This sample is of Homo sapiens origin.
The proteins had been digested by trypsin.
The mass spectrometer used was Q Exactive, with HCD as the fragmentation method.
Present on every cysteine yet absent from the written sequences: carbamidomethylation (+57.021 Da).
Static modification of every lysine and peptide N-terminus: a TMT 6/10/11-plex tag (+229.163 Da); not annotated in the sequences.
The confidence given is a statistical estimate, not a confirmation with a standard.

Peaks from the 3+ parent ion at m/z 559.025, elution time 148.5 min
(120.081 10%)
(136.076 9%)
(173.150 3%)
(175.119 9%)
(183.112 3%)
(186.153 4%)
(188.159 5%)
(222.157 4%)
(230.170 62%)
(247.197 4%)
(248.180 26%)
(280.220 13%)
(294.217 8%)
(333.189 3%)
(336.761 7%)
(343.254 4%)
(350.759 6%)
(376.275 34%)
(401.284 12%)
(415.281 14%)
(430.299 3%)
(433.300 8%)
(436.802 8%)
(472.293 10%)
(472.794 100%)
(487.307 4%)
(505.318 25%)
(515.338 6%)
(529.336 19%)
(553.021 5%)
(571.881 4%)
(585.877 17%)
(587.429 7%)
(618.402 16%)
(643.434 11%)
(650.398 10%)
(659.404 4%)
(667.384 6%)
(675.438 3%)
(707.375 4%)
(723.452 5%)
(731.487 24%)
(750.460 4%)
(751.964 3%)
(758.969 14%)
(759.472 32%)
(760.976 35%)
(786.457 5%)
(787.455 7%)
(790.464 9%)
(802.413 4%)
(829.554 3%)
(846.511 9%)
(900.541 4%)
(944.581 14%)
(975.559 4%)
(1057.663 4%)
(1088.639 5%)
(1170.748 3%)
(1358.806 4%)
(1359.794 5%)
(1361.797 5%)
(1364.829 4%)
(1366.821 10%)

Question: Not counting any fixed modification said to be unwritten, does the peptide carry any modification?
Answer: Modifications to report: none.

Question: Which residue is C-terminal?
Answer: Lysine, i.e. K.

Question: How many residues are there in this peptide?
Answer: Number of residues: 8.

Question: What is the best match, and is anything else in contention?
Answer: KLEDLLEK
Est. probability: 99%

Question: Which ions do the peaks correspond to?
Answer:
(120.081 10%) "?"
(136.076 9%) "?"
(173.150 3%) "?"
(175.119 9%) "?"
(183.112 3%) "?"
(186.153 4%) "?"
(188.159 5%) "?"
(222.157 4%) "?"
(230.170 62%) "tag ion"
(247.197 4%) "?"
(248.180 26%) "?"
(280.220 13%) "?"
(294.217 8%) "b1++"
(333.189 3%) "?"
(336.761 7%) "?"
(343.254 4%) "?"
(350.759 6%) "b2++"
(376.275 34%) "y1"
(401.284 12%) "?"
(415.281 14%) "b3++"
(430.299 3%) "?"
(433.300 8%) "?"
(436.802 8%) "?"
(472.293 10%) "?"
(472.794 100%) "b4++"
(487.307 4%) "y2-H2O"
(505.318 25%) "y2"
(515.338 6%) "?"
(529.336 19%) "b5++"
(553.021 5%) "prec-H2O+++"
(571.881 4%) "?"
(585.877 17%) "b6++"
(587.429 7%) "b1"
(618.402 16%) "y3"
(643.434 11%) "?"
(650.398 10%) "b7++"
(659.404 4%) "?"
(667.384 6%) "?"
(675.438 3%) "?"
(707.375 4%) "?"
(723.452 5%) "?"
(731.487 24%) "y4"
(750.460 4%) "?"
(751.964 3%) "?"
(758.969 14%) "?"
(759.472 32%) "?"
(760.976 35%) "?"
(786.457 5%) "?"
(787.455 7%) "?"
(790.464 9%) "?"
(802.413 4%) "?"
(829.554 3%) "b3"
(846.511 9%) "y5"
(900.541 4%) "?"
(944.581 14%) "b4"
(975.559 4%) "y6"
(1057.663 4%) "b5"
(1088.639 5%) "y7"
(1170.748 3%) "b6"
(1358.806 4%) "?"
(1359.794 5%) "?"
(1361.797 5%) "?"
(1364.829 4%) "?"
(1366.821 10%) "?"

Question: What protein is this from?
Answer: Negative elongation factor B (NELFB, Q8WX92), residues 92 to 99.